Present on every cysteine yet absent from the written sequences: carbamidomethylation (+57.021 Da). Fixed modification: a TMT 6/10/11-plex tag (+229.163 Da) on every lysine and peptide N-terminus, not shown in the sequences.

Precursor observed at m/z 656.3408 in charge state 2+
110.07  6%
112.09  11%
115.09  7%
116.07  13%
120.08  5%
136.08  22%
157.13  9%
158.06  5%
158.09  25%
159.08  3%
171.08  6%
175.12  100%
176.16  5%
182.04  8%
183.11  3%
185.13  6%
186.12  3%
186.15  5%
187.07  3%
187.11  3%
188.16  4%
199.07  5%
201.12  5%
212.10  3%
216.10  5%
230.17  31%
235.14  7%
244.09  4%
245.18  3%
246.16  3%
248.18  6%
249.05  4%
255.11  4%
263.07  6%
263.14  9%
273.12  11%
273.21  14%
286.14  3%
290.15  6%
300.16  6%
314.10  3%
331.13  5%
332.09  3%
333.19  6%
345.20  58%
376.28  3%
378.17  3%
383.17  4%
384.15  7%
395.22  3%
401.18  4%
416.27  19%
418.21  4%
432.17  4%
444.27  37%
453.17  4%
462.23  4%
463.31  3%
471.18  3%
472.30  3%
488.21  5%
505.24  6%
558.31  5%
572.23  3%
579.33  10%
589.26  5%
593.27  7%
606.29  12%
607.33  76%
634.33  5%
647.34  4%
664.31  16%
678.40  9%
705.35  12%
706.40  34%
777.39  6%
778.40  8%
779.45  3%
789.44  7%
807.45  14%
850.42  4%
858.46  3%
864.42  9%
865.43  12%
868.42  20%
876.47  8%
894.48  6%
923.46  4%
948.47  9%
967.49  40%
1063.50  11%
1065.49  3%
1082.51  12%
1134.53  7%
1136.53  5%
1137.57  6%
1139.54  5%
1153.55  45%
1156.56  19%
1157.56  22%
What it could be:
* DVYVTSQDR: 0.99
Theoretical neutral mass: 1310.6669 Da | Precursor mass error: +0.1 ppm | Matched intensity: 61% | Cleavages seen: 8 of 8 | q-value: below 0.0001 | Source protein: NADH dehydrogenase [ubiquinone] 1 alpha subcomplex assembly factor 4 (NdufAF4, Q9VH39) | Position in protein: 70-78 | Taxon: Drosophila melanogaster
Explained peaks:
175.12 → y1
290.15 → y2
418.21 → y3
505.24 → y4
606.29 → y5
705.35 → y6
868.42 → y7
967.49 → y8
345.20 → b1
444.27 → b2
607.33 → b3
706.40 → b4
807.45 → b5
894.48 → b6
1137.57 → b8
158.09 → y1-17
273.12 → y2-17
401.18 → y3-17
488.21 → y4-17
589.26 → y5-17
789.44 → b5-18
876.47 → b6-18
416.27 → a2
579.33 → a3
678.40 → a4
779.45 → a5
647.34 → prec-18^2
183.11 → int(VT-18)
201.12 → int(VT)
216.10 → int(SQ)
235.14 → int(VY-28)
244.09 → int(QD)
263.14 → int(VY)
331.13 → int(SQD)
432.17 → int(TSQD)
112.09 → immonium R-17
136.08 → immonium Y
230.17 → whole tag

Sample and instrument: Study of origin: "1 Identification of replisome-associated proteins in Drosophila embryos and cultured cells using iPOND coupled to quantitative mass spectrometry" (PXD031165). Organism(s): Drosophila melanogaster. The sample: extract: iPOND streptavidin pull-down of EdU-labelled nascent chromatin; multiplexed conditions: EdU pulse and thymidine chase replicates. Protein digestion was performed with trypsin. Note that fragmentation was by HCD.